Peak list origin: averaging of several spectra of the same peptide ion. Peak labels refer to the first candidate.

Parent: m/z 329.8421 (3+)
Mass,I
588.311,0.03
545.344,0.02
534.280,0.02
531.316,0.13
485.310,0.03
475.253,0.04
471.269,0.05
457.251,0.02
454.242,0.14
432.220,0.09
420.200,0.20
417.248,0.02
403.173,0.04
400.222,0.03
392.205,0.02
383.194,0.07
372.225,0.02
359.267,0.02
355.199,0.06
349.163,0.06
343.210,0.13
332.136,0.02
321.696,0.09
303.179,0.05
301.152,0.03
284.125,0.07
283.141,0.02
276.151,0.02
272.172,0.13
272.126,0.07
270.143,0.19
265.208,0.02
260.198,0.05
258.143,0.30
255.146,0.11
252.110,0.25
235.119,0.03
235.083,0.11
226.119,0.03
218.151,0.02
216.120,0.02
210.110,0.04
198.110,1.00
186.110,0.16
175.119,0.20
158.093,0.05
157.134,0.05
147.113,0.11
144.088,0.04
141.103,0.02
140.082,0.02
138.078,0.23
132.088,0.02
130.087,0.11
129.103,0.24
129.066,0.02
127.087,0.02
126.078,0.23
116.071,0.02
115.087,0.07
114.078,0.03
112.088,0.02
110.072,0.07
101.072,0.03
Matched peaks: y1 +R = 175.12 | y2 +P = 272.17 | y3 +A = 343.21 | y4 +Q = 471.27 | b2 +NH = 252.11 | b3 +P = 349.16 | b4 +A = 420.20 | y1-NH3 = 158.09 | y2-NH3 = 255.15 | y4-NH3 = 454.24 | y5-NH3 2+ = 276.15 | b2-NH3 = 235.08 | b3-NH3 = 332.14 | b4-NH3 = 403.17 | a4 = 392.21 | imm(Q) = 101.07 | imm(H) = 110.07 | imm(R-NH3) = 112.09
Leading candidate: NHPAPQAPR
Chance of being right: 99%
Molecular formula: C42H66N16O12; Intensity explained: 29%; Bond coverage: 7 of 8; Source protein: Endo-type membrane-bound lytic murein transglycosylase A (emtA, P0C960); Taxon: Escherichia coli; Stretches of unproven order: N1-H2

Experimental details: organism=Escherichia coli. Fragmentation method: HCD.